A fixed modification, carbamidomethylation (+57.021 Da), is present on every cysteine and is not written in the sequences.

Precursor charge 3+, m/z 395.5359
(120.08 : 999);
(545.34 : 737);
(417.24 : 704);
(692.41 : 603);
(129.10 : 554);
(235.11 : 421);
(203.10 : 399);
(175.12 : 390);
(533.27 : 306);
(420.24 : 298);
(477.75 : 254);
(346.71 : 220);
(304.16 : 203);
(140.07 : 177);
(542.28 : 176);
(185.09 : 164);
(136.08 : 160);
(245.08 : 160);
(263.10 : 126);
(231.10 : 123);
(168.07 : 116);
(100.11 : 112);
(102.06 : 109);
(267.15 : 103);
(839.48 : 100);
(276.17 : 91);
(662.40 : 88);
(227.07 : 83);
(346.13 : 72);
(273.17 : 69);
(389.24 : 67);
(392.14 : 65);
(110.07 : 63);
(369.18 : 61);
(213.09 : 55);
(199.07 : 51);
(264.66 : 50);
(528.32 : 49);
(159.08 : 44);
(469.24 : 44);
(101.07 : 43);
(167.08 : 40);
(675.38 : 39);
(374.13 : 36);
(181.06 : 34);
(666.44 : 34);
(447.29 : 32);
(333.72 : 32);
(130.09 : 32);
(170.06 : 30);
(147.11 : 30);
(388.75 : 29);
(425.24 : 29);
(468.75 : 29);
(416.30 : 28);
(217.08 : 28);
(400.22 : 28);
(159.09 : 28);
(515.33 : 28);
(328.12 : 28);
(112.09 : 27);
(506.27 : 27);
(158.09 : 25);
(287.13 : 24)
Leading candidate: TEDFFKLER
How sure: 99%
Other candidates: nothing close
Elemental formula: C54H81N13O17
Mass error: -1.2 ppm
Share of listed intensity explained: 76%
Backbone bonds with an ion: 8 of 8
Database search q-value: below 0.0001
Order not shown by the fragments: none
Matched peaks: 175.12 is y1 | 304.16 is y2 | 417.24 is y3 | 545.34 is y4 | 273.17 is y4 2+ | 692.41 is y5 | 346.71 is y5 2+ | 839.48 is y6 | 420.24 is y6 2+ | 477.75 is y7 2+ | 542.28 is y8 2+ | 231.10 is b2 | 346.13 is b3 | 158.09 is y1-NH3 | 287.13 is y2-NH3 | 400.22 is y3-NH3 | 528.32 is y4-NH3 | 264.66 is y4-NH3 2+ | 675.38 is y5-NH3 | 468.75 is y7-H2O 2+ | 469.24 is y7-NH3 2+ | 533.27 is y8-H2O 2+ | 213.09 is b2-H2O | 328.12 is b3-H2O | 203.10 is a2 | 217.08 is ED-CO internal | 227.07 is ED-H2O internal | 235.11 is DF-CO internal | 245.08 is ED internal | 263.10 is DF internal | 276.17 is FK internal | 374.13 is EDF-H2O internal | 392.14 is EDF internal | 102.06 is imm(E) | 112.09 is imm(R-NH3) | 120.08 is imm(F)

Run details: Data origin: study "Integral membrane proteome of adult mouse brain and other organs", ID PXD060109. Material from Mus musculus was analysed. Sample conditions: genotype: wild type; material: kidney; extract: integral membrane fraction (carbonate-extracted); time: adult. Proteins were cut into peptides with trypsin.